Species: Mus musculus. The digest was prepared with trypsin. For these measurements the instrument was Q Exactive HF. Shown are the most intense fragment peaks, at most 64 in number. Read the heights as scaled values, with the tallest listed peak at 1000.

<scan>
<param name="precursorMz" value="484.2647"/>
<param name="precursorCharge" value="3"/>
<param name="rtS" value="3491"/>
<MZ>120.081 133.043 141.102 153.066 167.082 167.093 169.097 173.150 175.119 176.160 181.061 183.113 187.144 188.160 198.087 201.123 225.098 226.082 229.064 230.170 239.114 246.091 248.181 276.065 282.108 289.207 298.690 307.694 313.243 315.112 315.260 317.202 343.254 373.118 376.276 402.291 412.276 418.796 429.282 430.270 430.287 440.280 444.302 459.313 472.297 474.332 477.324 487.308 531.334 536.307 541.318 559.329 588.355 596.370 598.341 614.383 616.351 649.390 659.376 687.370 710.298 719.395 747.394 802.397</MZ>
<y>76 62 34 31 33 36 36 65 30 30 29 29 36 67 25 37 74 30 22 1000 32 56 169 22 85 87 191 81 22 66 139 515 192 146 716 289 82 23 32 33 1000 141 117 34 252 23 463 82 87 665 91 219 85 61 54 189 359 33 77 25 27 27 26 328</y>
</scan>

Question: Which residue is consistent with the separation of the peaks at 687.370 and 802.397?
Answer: Gap: 115.027 | Match: aspartate (D) | Residue mass: 115.027

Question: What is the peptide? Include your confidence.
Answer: [TMT6plex]-SLPC[Carbamidomethyl]DIC[Carbamidomethyl]K[TMT6plex] (0.99)

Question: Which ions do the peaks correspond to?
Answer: 133.043 -> immonium C(cam), 230.170 -> intact tag, 276.065 -> int C[Carbamidomethyl]D, 289.207 -> a1, 317.202 -> b1, 373.118 -> int PC[Carbamidomethyl]D, 376.276 -> y1, 402.291 -> a2, 412.276 -> b2-H2O, 430.287 -> b2, 536.307 -> y2, 649.390 -> y3, 659.376 -> a4, 687.370 -> b4, 747.394 -> y4-NH3, 802.397 -> b5

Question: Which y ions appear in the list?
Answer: y1, y2 and y3.

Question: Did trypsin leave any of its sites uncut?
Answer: Missed sites: 0.

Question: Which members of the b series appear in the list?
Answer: b1, b2, b4 and b5.